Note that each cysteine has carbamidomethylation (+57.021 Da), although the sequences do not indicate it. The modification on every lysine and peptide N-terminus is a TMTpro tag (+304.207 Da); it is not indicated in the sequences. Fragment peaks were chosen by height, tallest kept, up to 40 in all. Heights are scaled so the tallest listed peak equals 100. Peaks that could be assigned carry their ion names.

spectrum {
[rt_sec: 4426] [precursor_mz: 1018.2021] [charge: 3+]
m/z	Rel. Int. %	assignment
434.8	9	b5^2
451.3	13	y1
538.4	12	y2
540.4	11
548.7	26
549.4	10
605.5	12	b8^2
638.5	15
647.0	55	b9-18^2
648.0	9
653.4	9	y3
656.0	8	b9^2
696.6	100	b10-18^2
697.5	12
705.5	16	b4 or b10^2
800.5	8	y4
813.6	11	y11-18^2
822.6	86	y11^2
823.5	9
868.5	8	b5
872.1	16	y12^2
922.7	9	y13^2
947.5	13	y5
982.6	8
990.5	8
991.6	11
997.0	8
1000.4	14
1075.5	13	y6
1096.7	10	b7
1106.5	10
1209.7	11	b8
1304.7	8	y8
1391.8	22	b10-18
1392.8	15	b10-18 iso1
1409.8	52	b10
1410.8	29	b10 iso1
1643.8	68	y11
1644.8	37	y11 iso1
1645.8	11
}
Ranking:
1) GSQQYR(cit)ALTVPELTQQM(ox)FDSK (0.90)
Modifications: citrullination on R6 and oxidation on M17
Formula: C121[13C]14H216N30[15N]4O43S
Monoisotopic mass: 3051.5832 Da
Share of listed intensity explained: 80%
Precursor neutral mass: 3051.584 Da

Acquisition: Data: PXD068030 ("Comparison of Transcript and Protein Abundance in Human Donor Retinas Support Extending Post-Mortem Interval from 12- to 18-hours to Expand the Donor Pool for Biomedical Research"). The sample analysed here came from Homo sapiens. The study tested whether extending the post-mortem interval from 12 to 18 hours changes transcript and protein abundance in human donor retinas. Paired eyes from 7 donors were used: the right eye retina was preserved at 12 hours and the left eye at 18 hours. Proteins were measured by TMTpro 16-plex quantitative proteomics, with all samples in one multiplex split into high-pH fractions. Sample details: material: retina (macular punch inferior to fovea); mixed in multiplex: post-mortem interval 12 h and 18 h, 7 donors; fraction: high pH fraction 27% acetonitrile. Proteolytic enzyme: trypsin. Instrument: Orbitrap Eclipse; fragmentation: CID. Fragment tolerance: 0.5 m/z.